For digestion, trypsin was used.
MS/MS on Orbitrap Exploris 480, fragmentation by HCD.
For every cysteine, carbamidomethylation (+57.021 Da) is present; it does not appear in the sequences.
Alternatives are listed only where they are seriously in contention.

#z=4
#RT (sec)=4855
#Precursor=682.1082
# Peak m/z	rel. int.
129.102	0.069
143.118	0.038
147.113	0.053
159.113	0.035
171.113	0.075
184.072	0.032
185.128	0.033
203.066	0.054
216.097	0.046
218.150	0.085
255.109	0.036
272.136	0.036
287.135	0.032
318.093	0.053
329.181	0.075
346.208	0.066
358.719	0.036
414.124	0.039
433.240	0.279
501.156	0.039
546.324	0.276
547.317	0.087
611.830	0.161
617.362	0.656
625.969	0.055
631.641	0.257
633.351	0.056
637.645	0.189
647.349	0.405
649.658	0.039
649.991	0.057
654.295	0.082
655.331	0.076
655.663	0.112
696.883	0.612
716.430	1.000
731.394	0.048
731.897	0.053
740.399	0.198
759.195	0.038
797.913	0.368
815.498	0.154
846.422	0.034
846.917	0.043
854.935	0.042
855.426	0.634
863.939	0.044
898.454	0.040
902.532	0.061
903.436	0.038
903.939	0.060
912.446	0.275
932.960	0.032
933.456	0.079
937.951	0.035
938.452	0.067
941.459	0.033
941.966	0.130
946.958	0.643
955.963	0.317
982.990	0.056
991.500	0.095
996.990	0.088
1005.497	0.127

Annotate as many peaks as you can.
147.113: y1
218.150: y2
346.208: y3
433.240: y4
546.324: y5
617.362: y6
716.430: y7
358.719: y7^2
815.498: y8
902.532: y9
272.136: b2
611.830: b10^2
647.349: b11^2
696.883: b12^2
740.399: b13^2
797.913: b14^2
855.426: b15^2
912.446: b16^2
955.963: b17^2
637.645: b17^3
1005.497: b18^2
129.102: y1-H2O
329.181: y3-NH3
255.109: b2-NH3
731.394: b13-H2O^2
846.422: b15-H2O^2
846.917: b15-NH3^2
903.436: b16-H2O^2
903.939: b16-NH3^2
946.958: b17-H2O^2
996.990: b18-NH3^2
143.118: int(AV-CO)
171.113: int(AV)
185.128: int(AL)
203.066: int(SD)
216.097: int(SQ)
287.135: int(SQA)
318.093: int(SDD)
731.897: b13-H2O^2 iso1

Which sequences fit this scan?
1. DRPNRLIVEEAVSDDNSVVALSQAK (near certain)

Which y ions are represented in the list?
y1, y2, y3, y4, y5, y6, y7, y8 and y9.